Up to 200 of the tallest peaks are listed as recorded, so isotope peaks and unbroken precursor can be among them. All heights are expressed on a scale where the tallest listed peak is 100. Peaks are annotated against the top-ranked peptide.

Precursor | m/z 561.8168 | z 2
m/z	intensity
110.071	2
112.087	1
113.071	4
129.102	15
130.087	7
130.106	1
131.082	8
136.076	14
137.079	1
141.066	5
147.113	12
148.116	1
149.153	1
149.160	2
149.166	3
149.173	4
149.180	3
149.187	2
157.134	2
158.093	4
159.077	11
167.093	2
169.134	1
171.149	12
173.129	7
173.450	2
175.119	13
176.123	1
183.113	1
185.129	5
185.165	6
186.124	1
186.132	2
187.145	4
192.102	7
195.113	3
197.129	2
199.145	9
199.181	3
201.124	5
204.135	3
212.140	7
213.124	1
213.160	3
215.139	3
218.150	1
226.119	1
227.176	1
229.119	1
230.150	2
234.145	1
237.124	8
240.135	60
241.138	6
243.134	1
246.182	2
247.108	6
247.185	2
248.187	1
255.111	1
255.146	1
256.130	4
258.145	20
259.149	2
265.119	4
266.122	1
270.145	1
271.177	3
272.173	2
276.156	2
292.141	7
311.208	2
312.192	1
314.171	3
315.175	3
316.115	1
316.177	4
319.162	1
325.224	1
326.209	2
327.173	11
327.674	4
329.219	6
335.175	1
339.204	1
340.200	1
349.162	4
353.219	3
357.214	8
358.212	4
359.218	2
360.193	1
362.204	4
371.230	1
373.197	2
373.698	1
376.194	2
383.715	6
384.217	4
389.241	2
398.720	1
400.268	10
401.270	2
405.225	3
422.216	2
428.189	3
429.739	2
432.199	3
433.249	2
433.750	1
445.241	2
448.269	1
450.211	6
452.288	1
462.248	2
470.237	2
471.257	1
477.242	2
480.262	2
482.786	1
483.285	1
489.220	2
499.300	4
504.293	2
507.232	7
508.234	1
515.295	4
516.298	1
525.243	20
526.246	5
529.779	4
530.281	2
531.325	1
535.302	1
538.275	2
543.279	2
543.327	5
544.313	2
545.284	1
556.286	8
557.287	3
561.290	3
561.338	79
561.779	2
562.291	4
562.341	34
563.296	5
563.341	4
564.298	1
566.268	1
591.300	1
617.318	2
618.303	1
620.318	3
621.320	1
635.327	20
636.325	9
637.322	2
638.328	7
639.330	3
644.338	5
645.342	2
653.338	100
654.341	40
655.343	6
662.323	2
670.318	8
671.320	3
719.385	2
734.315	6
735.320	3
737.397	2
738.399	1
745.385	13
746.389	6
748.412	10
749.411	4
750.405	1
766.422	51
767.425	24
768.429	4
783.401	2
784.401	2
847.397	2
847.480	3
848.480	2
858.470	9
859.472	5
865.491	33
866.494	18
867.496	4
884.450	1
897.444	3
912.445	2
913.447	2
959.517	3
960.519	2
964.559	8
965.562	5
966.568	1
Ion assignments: 147.113 y1+ +K, 204.135 y2+ +G, 362.204 y4+ +GT, 556.286 y5+ +H[Carbamidomethyl], 653.338 y6+ +P, 327.173 y6++, 766.422 y7+ +L, 383.715 y7++, 865.491 y8+ +V, 433.249 y8++, 964.559 y9+ +V, 482.786 y9++, 159.077 b2+ +GT, 258.145 b3+ +V, 357.214 b4+ +V, 129.102 y1-H2O+, 130.087 y1-NH3+, 186.124 y2-H2O+, 538.275 y5-H2O+, 635.327 y6-H2O+, 748.412 y7-H2O+, 847.480 y8-H2O+, 141.066 b2-H2O+, 240.135 b3-H2O+, 339.204 b4-H2O+, 452.288 b5-H2O+, 131.082 a2+, 230.150 a3+, 329.219 a4+, 171.149 int(VV-CO), 173.129 int(TV-CO), 183.113 int(TV-H2O), 185.165 int(VL-CO), 199.145 int(VV), 201.124 int(TV), 213.160 int(VL), 292.141 int(PH[Carbamidomethyl]), 349.162 int(PH[Carbamidomethyl]G), 405.225 int(LPH[Carbamidomethyl]), 450.211 int(PH[Carbamidomethyl]GT), 462.248 int(LPH[Carbamidomethyl]G), 504.293 int(VLPH[Carbamidomethyl]), 507.232 int(PH[Carbamidomethyl]GTG), 110.071 Imm-H, 130.106 y1-H2O+ 13C, 148.116 y1+ 13C, 241.138 b3-H2O+ 13C, 259.149 b3+ 13C, 327.674 y6++ 13C, 384.217 y7++ 13C, 433.750 y8++ 13C, 483.285 y9++ 13C, 508.234 int(PH[Carbamidomethyl]GTG) 13C, 557.287 y5+ 13C, 636.325 y6-H2O+ 13C, 654.341 y6+ 13C, 655.343 y6+ 13C2, 749.411 y7-H2O+ 13C, 767.425 y7+ 13C, 768.429 y7+ 13C2, 848.480 y8-H2O+ 13C, 866.494 y8+ 13C, 867.496 y8+ 13C2, 965.562 y9+ 13C, 966.568 y9+ 13C2
Leading candidate: GTVVLPH[Carbamidomethyl]GTGK
Assignment confidence: 75%
Next best: none of these 25%
Precursor neutral mass: 1121.619 Da

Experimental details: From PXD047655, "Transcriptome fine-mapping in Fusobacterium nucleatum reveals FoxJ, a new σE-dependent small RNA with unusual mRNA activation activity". The sample under study is from Fusobacterium nucleatum subsp. nucleatum ATCC 23726. The study maps transcript 5' and 3' ends in Fusobacterium nucleatum and characterises FoxJ, a sigma E-dependent small RNA. Proteomics compared cells overexpressing FoxJ from a plasmid with empty-plasmid controls, by analysis of an excised SDS gel band and by label-free total proteome analysis. Sample details: strain: ATCC 23726; material: cells; genome: NZ_CP028109.1. Proteolysis was carried out with trypsin. Run on Orbitrap Fusion, fragmented with HCD.